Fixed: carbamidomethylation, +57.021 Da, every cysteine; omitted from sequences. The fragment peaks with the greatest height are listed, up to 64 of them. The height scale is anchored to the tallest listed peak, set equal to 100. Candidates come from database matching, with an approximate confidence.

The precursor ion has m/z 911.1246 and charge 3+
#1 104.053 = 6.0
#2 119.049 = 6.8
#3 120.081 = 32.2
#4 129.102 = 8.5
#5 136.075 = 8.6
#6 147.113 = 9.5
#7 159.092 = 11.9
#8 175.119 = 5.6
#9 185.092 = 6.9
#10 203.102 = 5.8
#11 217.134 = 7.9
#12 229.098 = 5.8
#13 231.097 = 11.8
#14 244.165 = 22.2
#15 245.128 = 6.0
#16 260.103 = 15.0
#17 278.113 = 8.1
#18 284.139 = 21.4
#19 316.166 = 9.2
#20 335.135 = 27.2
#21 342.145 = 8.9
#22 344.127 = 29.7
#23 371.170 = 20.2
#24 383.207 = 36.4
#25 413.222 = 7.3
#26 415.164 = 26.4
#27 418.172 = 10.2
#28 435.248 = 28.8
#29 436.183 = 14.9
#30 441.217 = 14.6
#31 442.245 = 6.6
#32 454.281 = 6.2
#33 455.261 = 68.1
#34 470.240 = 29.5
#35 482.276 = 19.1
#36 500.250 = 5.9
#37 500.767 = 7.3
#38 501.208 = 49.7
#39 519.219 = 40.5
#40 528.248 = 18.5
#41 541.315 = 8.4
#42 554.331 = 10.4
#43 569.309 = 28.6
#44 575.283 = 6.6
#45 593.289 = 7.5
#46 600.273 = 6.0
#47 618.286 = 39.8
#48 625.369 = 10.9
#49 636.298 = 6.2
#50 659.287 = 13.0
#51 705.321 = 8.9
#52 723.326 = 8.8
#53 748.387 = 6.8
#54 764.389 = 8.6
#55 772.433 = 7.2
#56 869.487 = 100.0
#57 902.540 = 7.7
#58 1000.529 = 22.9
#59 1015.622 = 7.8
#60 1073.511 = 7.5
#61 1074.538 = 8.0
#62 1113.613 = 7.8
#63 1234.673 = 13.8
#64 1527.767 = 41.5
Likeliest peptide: (+43.01)-SFGTTVSPWVVPMDALMPFAVPNPK
Est. probability: 0.99
PTMs: carbamylation on the N-terminus | Chemical formula: C127H191N29O34S2 | Error: -1.1 ppm | Bonds covered: 15 of 24 | Source protein: Fumarylacetoacetase (FAH, P16930) | Organism: Homo sapiens | Order not shown by the fragments: S1-F2, T5-V6, P8-V11, P12-A15, P22-N23
Fragment ions: [(147.11, "y1"), (244.17, "y2"), (455.26, "y4"), (554.33, "y5"), (625.37, "y6"), (772.43, "y7"), (869.49, "y8"), (435.25, "y8^2"), (1000.53, "y9"), (500.77, "y9^2"), (1113.61, "y10"), (1527.77, "y14"), (764.39, "y14^2"), (278.11, "b2"), (335.14, "b3"), (436.18, "b4"), (636.30, "b6"), (723.33, "b7"), (129.10, "y1-H2O"), (260.10, "b2-H2O"), (418.17, "b4-H2O"), (519.22, "b5-H2O"), (618.29, "b6-H2O"), (705.32, "b7-H2O"), (185.09, "int SP"), (203.10, "int TT"), (217.13, "int PF-CO"), (229.10, "int PM"), (245.13, "int PF"), (284.14, "int PW"), (316.17, "int ALM"), (344.13, "int PMD"), (371.17, "int SPW"), (383.21, "int PWV"), (413.22, "int ALMP"), (415.16, "int PMDA"), (470.24, "int VSPW"), (482.28, "int PWVV"), (528.25, "int PMDAL"), (659.29, "int PMDALM"), (104.05, "immonium M"), (120.08, "immonium F"), (159.09, "immonium W")]

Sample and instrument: Sample origin: Homo sapiens. Sample details: material: cell line; strain: 59M. The digesting enzyme was trypsin. Fragmentation type: HCD.